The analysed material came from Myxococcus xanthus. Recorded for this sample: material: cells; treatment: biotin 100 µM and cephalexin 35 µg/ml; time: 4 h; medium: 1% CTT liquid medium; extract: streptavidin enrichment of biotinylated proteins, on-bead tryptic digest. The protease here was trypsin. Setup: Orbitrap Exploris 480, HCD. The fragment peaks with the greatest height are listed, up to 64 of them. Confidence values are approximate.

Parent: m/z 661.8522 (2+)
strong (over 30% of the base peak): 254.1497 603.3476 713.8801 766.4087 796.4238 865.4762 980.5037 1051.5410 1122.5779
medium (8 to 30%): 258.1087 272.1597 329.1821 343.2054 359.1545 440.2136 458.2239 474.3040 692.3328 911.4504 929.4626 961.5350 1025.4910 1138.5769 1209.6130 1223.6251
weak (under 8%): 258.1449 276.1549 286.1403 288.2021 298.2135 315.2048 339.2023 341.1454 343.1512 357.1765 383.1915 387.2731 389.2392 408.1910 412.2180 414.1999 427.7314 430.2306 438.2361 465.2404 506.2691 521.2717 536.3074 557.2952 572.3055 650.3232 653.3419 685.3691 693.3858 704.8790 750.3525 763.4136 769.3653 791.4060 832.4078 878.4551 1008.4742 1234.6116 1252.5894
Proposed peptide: VTAADVYESVIR
Match probability: 99%
Modifications: none
Share of listed intensity explained: 64%
Backbone bonds with an ion: 10 of 11
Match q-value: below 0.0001
Measured neutral mass: 1321.690 Da
Order taken from the database: I11-R12
Peak annotations:
288.2021: y2
387.2731: y3
474.3040: y4
603.3476: y5
766.4087: y6
865.4762: y7
980.5037: y8
1051.5410: y9
1122.5779: y10
1223.6251: y11
272.1597: b3
458.2239: b5
557.2952: b6
254.1497: b3-H2O
440.2136: b5-H2O
430.2306: a5
653.3419: precursor-NH3 2+
258.1087: AAD internal
286.1403: ADV internal
357.1765: AADV internal
359.1545: TAAD internal